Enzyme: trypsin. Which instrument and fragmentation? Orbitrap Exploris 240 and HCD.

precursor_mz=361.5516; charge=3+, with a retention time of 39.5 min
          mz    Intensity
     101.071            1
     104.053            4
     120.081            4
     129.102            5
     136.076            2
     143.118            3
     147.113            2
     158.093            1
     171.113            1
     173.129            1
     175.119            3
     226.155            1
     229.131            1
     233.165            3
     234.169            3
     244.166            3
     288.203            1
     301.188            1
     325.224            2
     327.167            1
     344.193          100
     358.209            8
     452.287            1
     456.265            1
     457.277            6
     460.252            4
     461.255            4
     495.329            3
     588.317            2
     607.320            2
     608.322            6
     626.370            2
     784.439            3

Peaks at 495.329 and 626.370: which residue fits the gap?
Taking the difference yields 131.041, in agreement with methionine (M), residue mass 131.040.

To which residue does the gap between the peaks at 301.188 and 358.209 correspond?
The step is 57.021; glycine (G) has residue mass 57.021 and matches it.

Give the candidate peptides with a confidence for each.
AVKPVMVGGPK, probability 99%

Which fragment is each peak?
147.113 y1, 244.166 y2, 301.188 y3, 358.209 y4, 457.277 y5, 588.317 y6, 344.193 y7++, 784.439 y8, 171.113 b2, 495.329 b5, 626.370 b6, 129.102 y1-H2O, 226.155 y2-H2O, 143.118 a2, 325.224 internal VKP, 456.265 internal KPVM, 104.053 imm M

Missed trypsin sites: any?
None were missed.

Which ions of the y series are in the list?
y1, y2, y3, y4, y5, y6, y7 and y8.